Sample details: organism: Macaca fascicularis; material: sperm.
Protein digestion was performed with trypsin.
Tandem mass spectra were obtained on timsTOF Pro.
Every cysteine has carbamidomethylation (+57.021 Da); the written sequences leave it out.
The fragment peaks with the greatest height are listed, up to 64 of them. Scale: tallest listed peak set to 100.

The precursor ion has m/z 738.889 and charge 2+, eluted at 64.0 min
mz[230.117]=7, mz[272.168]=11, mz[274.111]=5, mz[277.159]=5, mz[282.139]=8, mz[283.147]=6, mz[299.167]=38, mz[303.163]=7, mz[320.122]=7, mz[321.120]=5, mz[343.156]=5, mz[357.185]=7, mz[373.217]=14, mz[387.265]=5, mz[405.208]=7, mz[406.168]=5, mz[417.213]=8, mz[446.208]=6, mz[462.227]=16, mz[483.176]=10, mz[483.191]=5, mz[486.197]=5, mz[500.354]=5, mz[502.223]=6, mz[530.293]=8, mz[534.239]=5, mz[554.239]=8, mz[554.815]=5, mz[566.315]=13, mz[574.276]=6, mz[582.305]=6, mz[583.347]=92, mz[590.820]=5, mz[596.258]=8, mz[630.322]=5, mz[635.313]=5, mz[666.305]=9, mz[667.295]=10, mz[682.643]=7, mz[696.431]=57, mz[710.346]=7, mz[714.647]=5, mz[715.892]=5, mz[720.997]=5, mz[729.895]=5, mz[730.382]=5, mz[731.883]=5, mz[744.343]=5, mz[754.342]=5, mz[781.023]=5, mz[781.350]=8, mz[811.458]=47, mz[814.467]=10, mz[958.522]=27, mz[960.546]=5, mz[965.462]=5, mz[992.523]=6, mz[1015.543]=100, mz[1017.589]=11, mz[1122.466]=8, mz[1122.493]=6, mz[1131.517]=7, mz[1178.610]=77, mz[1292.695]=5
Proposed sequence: NALYGFDIPLTPR
Est. probability: 0.99
Chemical formula: C69H105N17O19
Theoretical neutral mass: 1475.7773 Da
Bonds covered: 8 of 12
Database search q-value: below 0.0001
Residues the ladder does not order: N1-L3, P9-L10, P12-R13
Matched peaks:
mz[230.117]=7 unassigned, mz[272.168]=11 y2, mz[274.111]=5 unassigned, mz[277.159]=5 unassigned, mz[282.139]=8 b3-NH3, mz[283.147]=6 unassigned, mz[299.167]=38 b3, mz[303.163]=7 unassigned, mz[320.122]=7 internal-GFD, mz[321.120]=5 unassigned, mz[343.156]=5 unassigned, mz[357.185]=7 unassigned, mz[373.217]=14 y3, mz[387.265]=5 unassigned, mz[405.208]=7 internal-ALYG, mz[406.168]=5 unassigned, mz[417.213]=8 unassigned, mz[446.208]=6 unassigned, mz[462.227]=16 b4, mz[483.176]=10 unassigned, mz[483.191]=5 unassigned, mz[486.197]=5 unassigned, mz[500.354]=5 unassigned, mz[502.223]=6 b5-NH3, mz[530.293]=8 unassigned, mz[534.239]=5 unassigned, mz[554.239]=8 unassigned, mz[554.815]=5 unassigned, mz[566.315]=13 unassigned, mz[574.276]=6 unassigned, mz[582.305]=6 unassigned, mz[583.347]=92 y5, mz[590.820]=5 unassigned, mz[596.258]=8 unassigned, mz[630.322]=5 unassigned, mz[635.313]=5 unassigned, mz[666.305]=9 unassigned, mz[667.295]=10 unassigned, mz[682.643]=7 unassigned, mz[696.431]=57 y6, mz[710.346]=7 unassigned, mz[714.647]=5 unassigned, mz[715.892]=5 unassigned, mz[720.997]=5 unassigned, mz[729.895]=5 unassigned, mz[730.382]=5 unassigned, mz[731.883]=5 unassigned, mz[744.343]=5 unassigned, mz[754.342]=5 unassigned, mz[781.023]=5 unassigned, mz[781.350]=8 unassigned, mz[811.458]=47 y7, mz[814.467]=10 unassigned, mz[958.522]=27 y8, mz[960.546]=5 unassigned, mz[965.462]=5 unassigned, mz[992.523]=6 unassigned, mz[1015.543]=100 y9, mz[1017.589]=11 unassigned, mz[1122.466]=8 unassigned, mz[1122.493]=6 unassigned, mz[1131.517]=7 unassigned, mz[1178.610]=77 y10, mz[1292.695]=5 unassigned